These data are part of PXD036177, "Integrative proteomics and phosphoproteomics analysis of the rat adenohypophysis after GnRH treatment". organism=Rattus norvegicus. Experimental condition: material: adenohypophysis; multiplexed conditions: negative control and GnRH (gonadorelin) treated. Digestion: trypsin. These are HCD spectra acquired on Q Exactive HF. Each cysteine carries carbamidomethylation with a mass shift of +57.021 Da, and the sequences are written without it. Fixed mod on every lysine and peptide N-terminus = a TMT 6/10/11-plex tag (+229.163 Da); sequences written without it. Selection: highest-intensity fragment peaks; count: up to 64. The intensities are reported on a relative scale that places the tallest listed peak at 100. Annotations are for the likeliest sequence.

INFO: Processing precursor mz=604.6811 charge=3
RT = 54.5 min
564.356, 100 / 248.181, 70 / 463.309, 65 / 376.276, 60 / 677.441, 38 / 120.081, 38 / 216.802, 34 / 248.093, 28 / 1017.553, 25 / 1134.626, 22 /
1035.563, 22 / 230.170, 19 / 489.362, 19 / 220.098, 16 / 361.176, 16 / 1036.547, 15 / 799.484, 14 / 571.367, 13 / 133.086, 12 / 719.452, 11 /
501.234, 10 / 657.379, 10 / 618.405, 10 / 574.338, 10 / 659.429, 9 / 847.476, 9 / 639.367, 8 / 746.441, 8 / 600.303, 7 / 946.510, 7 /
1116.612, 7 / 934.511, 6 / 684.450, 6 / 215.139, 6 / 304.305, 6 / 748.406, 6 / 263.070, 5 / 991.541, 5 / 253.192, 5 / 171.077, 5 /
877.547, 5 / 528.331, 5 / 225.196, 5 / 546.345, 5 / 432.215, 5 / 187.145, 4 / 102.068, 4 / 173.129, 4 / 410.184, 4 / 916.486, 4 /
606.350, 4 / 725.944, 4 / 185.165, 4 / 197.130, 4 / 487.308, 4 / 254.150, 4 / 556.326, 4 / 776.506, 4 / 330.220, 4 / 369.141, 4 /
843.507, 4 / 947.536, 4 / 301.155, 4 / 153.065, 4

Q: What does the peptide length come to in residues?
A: 11 amino acid residues.

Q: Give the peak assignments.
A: {"y1+ +K": 376.276, "y2+ +I": 489.362, "y3+ +E": 618.405, "y4+ +T": 719.452, "b3+ +LDI": 571.367, "b4+ +L": 684.450, "b5+ +D": 799.484, "b6+ +M(ox)": 946.510, "imm. F": 120.081, "whole tag": 230.170}

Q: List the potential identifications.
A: {"LDILDM(ox)FTEIK": "99%"}

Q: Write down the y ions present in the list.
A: y1, y2, y3 and y4.

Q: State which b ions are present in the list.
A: b3, b4, b5 and b6.

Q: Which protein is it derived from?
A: Adenylosuccinate synthetase isozyme 2 (Adss2, A6JGD7), residues 363 to 373.